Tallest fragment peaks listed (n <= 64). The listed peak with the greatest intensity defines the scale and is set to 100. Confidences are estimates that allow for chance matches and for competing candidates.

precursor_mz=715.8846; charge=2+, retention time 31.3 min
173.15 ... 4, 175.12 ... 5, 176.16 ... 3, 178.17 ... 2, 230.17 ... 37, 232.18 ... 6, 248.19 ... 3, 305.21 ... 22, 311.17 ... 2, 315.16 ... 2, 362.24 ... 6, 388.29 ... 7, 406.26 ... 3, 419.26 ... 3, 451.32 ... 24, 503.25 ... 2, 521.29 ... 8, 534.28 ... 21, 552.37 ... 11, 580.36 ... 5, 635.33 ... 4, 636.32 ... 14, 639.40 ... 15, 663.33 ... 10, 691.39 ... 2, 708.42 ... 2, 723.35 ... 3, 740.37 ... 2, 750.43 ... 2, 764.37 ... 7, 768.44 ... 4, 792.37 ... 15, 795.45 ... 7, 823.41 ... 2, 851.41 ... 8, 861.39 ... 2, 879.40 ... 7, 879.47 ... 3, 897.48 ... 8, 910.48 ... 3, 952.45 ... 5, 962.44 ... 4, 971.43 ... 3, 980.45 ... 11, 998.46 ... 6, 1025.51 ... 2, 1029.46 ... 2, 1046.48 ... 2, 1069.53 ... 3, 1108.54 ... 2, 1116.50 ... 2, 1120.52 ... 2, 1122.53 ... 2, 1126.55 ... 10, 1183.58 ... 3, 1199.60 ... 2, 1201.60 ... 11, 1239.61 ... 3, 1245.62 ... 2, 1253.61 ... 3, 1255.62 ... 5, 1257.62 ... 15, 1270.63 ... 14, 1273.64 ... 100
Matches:
#1 [+304.2071]-TDDSQEK[+304.2071] - 99%
Modified residues: a TMTpro tag on the N-terminus and a TMTpro tag on K7; Monoisotopic mass: 1429.7546 Da; Precursor error: +0.0 ppm; Share of listed intensity explained: 25%; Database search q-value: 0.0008; Protein: DNA replication licensing factor MCM3 (Mcm3, P25206); Residues: 722-728; Taxon: Mus musculus; Measured neutral mass: 1429.755 Da; Order taken from the database: none
Ion assignments:
173.15 ... 4 <?>, 175.12 ... 5 <?>, 176.16 ... 3 <?>, 178.17 ... 2 <?>, 230.17 ... 37 <?>, 232.18 ... 6 <?>, 248.19 ... 3 <?>, 305.21 ... 22 <intact tag>, 311.17 ... 2 <?>, 315.16 ... 2 <?>, 362.24 ... 6 <?>, 388.29 ... 7 <?>, 406.26 ... 3 <b1>, 419.26 ... 3 <?>, 451.32 ... 24 <y1>, 503.25 ... 2 <?>, 521.29 ... 8 <b2>, 534.28 ... 21 <?>, 552.37 ... 11 <?>, 580.36 ... 5 <y2>, 635.33 ... 4 <?>, 636.32 ... 14 <b3>, 639.40 ... 15 <?>, 663.33 ... 10 <?>, 691.39 ... 2 <y3-NH3>, 708.42 ... 2 <y3>, 723.35 ... 3 <b4>, 740.37 ... 2 <?>, 750.43 ... 2 <?>, 764.37 ... 7 <?>, 768.44 ... 4 <?>, 792.37 ... 15 <?>, 795.45 ... 7 <y4>, 823.41 ... 2 <a5>, 851.41 ... 8 <b5>, 861.39 ... 2 <?>, 879.40 ... 7 <?>, 879.47 ... 3 <?>, 897.48 ... 8 <?>, 910.48 ... 3 <y5>, 952.45 ... 5 <a6>, 962.44 ... 4 <b6-H2O>, 971.43 ... 3 <?>, 980.45 ... 11 <b6>, 998.46 ... 6 <?>, 1025.51 ... 2 <y6>, 1029.46 ... 2 <?>, 1046.48 ... 2 <?>, 1069.53 ... 3 <?>, 1108.54 ... 2 <?>, 1116.50 ... 2 <?>, 1120.52 ... 2 <?>, 1122.53 ... 2 <?>, 1126.55 ... 10 <?>, 1183.58 ... 3 <?>, 1199.60 ... 2 <?>, 1201.60 ... 11 <?>, 1239.61 ... 3 <?>, 1245.62 ... 2 <?>, 1253.61 ... 3 <?>, 1255.62 ... 5 <?>, 1257.62 ... 15 <?>, 1270.63 ... 14 <?>, 1273.64 ... 100 <?>

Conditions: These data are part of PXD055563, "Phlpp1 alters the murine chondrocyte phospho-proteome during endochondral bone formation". Species of origin: Mus musculus. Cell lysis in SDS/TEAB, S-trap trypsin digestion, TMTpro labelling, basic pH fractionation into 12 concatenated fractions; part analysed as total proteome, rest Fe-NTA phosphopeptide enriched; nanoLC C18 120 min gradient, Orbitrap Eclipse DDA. Sample conditions: material: chondrocytes; extract: total protein (unenriched); fraction: 03. The digest was prepared with trypsin.